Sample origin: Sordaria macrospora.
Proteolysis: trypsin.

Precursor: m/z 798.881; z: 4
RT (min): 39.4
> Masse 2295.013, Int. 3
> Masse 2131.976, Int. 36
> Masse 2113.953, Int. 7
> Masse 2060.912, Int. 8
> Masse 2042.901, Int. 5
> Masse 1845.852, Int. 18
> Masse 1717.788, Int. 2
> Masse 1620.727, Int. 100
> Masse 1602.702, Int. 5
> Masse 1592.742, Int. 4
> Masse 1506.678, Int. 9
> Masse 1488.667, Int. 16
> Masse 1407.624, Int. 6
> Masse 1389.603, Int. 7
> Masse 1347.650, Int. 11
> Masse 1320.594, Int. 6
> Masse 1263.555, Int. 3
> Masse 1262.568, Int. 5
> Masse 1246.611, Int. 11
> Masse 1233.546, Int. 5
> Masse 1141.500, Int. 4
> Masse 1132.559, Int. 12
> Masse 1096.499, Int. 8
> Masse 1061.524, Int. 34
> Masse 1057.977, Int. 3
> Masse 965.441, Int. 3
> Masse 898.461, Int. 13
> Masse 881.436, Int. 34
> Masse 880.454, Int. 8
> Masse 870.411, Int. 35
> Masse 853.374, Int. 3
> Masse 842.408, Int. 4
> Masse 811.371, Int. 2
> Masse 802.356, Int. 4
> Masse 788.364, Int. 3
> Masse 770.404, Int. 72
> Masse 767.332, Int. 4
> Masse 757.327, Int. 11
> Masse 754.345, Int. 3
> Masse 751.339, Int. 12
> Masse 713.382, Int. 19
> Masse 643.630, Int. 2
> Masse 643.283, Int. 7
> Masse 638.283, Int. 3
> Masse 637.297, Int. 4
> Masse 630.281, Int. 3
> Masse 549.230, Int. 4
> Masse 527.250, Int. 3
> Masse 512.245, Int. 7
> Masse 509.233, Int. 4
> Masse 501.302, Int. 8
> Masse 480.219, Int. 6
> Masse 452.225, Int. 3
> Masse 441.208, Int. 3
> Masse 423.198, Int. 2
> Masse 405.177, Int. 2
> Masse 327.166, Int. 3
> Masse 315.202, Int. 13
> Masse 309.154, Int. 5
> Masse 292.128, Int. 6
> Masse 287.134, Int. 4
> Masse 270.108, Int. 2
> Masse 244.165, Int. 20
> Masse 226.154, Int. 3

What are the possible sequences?
IDNHYNIPEHSSVNPQTNAYQGPDSVAPK
Conf.: 0.99
Not ruled out: none

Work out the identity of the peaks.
{"b14": 1620.727, "y8": 770.404, "b19": 2131.976, "b7": 870.411, "y10": 1061.524, "y9-NH3": 881.436, "y2": 244.165, "y7": 713.382, "b16": 1845.852, "y9": 898.461, "y3": 315.202, "y11": 1132.559, "y13": 1347.650, "y12": 1246.611, "b6": 757.327, "b13": 1506.678, "y5": 501.302, "b9": 1096.499, "y9-H2O": 880.454, "b5": 643.283, "int PQTNA": 512.245, "b19-H2O": 2113.953, "b12-H2O": 1389.603, "int YQ": 292.128, "b4": 480.219, "b11": 1320.594, "b12": 1407.624, "int PQT-H2O": 309.154, "a7": 842.408, "a14": 1592.742, "int TNA": 287.134, "b14-NH3^2": 802.356, "int PEHSSV": 637.297, "a4": 452.225, "int NPQT": 441.208, "int PQT": 327.166, "b7-NH3": 853.374, "b19-NH3^2": 1057.977, "b17-NH3^2": 965.441, "y2-H2O": 226.154, "b15": 1717.788, "int GPD": 270.108}